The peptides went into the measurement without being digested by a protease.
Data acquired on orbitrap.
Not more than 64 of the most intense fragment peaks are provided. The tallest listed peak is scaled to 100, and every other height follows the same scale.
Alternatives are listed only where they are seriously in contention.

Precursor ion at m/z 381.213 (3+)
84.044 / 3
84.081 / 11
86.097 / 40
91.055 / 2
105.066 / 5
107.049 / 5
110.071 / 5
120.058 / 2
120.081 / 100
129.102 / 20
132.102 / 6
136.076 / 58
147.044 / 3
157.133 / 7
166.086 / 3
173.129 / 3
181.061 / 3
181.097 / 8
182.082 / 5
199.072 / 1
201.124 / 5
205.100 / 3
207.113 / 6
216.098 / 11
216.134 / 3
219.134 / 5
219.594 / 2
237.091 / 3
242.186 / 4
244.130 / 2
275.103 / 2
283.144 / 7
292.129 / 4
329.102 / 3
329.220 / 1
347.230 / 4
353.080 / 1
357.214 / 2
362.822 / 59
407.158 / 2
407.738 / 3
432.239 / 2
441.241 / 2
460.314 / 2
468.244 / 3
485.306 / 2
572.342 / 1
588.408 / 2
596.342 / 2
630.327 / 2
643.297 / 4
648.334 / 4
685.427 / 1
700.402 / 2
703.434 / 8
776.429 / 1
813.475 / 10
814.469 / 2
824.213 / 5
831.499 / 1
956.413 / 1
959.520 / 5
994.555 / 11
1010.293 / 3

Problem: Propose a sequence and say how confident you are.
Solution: {"FYQDKLKSL": "very strong"}

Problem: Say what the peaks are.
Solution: 132.102 -> y1 +L | 219.134 -> y2 +S | 347.230 -> y3 +K | 460.314 -> y4 +L | 588.408 -> y5 +K | 703.434 -> y6 +D | 831.499 -> y7 +Q | 994.555 -> y8 +Y | 201.124 -> y2-H2O | 329.220 -> y3-H2O | 685.427 -> y6-H2O | 813.475 -> y7-H2O | 814.469 -> y7-NH3 | 407.738 -> y7-NH3(2+) | 283.144 -> a2 | 216.134 -> internal KS | 242.186 -> internal KL | 244.130 -> internal DK | 292.129 -> internal YQ | 357.214 -> internal DKL | 407.158 -> internal YQD | 485.306 -> internal DKLK | 84.044 -> imm Q-NH3 | 84.081 -> imm K-NH3 | 86.097 -> imm L/I | 120.081 -> imm F | 136.076 -> imm Y

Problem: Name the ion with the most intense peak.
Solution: m/z 120.081: imm F, the immonium ion of phenylalanine.

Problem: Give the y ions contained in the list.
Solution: y1, y2, y3, y4, y5, y6, y7 and y8.

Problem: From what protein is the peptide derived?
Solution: Ubiquitin carboxyl-terminal hydrolase 24 (USP24, Q9UPU5), residues 2251 to 2259.